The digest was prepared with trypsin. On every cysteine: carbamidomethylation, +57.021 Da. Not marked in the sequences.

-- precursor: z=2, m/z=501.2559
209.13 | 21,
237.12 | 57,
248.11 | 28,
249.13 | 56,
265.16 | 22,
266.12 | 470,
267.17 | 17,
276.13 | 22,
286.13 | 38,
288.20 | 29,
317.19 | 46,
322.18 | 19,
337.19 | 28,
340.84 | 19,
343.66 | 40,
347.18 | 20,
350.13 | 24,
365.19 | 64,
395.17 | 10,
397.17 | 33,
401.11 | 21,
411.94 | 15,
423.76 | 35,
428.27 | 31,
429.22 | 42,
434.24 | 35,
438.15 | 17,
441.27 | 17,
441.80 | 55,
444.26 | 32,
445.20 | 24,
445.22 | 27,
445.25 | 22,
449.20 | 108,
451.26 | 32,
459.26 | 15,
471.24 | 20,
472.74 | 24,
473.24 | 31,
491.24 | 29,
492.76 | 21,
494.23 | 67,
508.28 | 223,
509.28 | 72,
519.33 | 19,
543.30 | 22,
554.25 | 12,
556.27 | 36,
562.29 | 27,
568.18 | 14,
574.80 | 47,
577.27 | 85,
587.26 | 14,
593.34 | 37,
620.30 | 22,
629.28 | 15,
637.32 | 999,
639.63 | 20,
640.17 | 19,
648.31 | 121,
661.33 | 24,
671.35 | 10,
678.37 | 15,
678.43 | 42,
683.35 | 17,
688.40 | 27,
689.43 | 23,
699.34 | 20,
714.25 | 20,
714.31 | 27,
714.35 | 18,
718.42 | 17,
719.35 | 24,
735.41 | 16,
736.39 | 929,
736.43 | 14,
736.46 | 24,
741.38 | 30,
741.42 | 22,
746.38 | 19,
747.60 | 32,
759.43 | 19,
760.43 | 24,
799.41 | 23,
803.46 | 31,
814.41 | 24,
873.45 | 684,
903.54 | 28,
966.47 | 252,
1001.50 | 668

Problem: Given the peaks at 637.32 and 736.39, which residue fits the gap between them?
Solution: Between the peaks lies a gap of 99.07, matching valine (V), for which the residue mass is 99.07.

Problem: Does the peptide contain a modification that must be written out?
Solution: No modifications to list.

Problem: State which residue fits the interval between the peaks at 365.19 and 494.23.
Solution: That is a gap of 129.04, so it matches glutamate (E) (residue mass 129.04).

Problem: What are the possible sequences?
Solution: GAHVEGYIR, 99%

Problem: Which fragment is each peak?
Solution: 288.20 = y2; 451.26 = y3; 508.28 = y4; 637.32 = y5; 736.39 = y6; 873.45 = y7; 472.74 = y8^2; 266.12 = b3; 365.19 = b4; 494.23 = b5; 276.13 = b6^2; 714.31 = b7; 434.24 = y3-NH3; 620.30 = y5-NH3; 347.18 = b4-H2O; 337.19 = a4; 1001.50 = parent; 350.13 = int EGY; 449.20 = int VEGY

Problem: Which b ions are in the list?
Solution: b3, b4, b5, b6 and b7.

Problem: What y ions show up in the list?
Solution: y2, y3, y4, y5, y6, y7 and y8.

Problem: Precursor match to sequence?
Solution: m/z (calc) = 501.2618; error = -11.8 ppm.

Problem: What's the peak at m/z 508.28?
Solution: m/z 508.28, ion y4, the last 4 residues (GYIR), charge 1+.